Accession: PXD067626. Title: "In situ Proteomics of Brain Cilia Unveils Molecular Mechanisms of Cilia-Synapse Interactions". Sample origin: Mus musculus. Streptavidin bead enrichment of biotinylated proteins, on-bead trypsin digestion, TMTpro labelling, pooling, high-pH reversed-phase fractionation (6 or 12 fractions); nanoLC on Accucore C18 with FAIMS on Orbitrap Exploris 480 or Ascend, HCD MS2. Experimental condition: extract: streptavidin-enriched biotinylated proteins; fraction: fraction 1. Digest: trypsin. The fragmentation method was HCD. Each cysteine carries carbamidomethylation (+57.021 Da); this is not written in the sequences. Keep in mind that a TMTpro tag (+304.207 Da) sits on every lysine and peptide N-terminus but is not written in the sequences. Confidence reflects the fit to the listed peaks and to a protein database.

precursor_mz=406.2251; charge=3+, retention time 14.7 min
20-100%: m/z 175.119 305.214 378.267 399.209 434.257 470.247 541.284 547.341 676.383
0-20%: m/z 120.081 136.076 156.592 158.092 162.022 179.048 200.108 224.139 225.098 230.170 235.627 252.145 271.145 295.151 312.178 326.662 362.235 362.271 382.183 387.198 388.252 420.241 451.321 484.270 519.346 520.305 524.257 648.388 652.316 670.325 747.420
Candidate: ELEAASHR
Match confidence: near certain, 99%
Runners-up: none
Formula: C45[13C]7H86N14[15N]2O17
Explained intensity: 80%
Bond coverage: 7 of 7
Organism: Mus musculus
Observed mass: 1215.653 Da
Peak annotations:
156.592  y2^2+
158.092  y1-NH3
175.119  y1
200.108  y3^2+
225.098  int SH
235.627  y4^2+
271.145  y5^2+
295.151  y2-NH3
305.214  cleaved tag
312.178  y2
326.662  y6-H2O^2+
382.183  y3-NH3
399.209  y3
434.257  b1
470.247  y4
519.346  a2
524.257  y5-NH3
541.284  y5
547.341  b2
648.388  a3
652.316  y6-H2O
670.325  y6
676.383  b3
747.420  b4